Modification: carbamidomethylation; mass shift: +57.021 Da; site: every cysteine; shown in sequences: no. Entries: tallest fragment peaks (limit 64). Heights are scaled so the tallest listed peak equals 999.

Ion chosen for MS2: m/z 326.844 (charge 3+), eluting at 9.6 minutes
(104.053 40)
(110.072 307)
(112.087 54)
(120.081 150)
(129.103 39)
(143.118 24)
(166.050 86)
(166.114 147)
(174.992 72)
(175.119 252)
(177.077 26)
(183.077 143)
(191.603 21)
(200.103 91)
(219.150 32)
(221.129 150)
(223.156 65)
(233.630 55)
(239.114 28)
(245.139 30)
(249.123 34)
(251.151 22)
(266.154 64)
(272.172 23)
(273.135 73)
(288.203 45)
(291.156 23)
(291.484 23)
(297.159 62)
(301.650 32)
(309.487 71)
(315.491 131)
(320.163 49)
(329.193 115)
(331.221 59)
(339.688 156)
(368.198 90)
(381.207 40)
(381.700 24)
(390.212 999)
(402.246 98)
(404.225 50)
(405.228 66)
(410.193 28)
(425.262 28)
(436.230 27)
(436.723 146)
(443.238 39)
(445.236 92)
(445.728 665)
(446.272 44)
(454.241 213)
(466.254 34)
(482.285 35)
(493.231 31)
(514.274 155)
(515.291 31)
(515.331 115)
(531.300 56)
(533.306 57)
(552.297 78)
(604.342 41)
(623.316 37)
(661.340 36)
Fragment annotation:
* 175.119 = y1
* 331.221 = y2
* 166.114 = y2²⁺
* 531.300 = y4
* 266.154 = y4²⁺
* 339.688 = y5²⁺
* 390.212 = y6²⁺
* 454.241 = y7²⁺
* 200.103 = b2
* 443.238 = y3-NH3
* 514.274 = y4-NH3
* 661.340 = y5-NH3
* 381.207 = y6-H2O²⁺
* 381.700 = y6-NH3²⁺
* 445.236 = y7-H2O²⁺
* 445.728 = y7-NH3²⁺
* 183.077 = b2-NH3
* 221.129 = internal TF-CO
* 249.123 = internal TF
* 320.163 = internal TFA
* 112.087 = immonium R-NH3
* 120.081 = immonium F
Top hit: AQTFAERR (very strong, 99%)
PTMs: none
Formula: C41H67N15O13
Calculated monoisotopic mass: 977.5043 Da
Taxon: Homo sapiens
Precursor neutral mass: 977.510 Da
Residues the ladder does not order: A5-E6

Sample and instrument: Sample source (organism): Homo sapiens. Recorded for this sample: strain: U2OS; material: cells; method: Q Exactive HF; fraction: F3. Proteins were digested with trypsin. MS2 fragmentation method: HCD.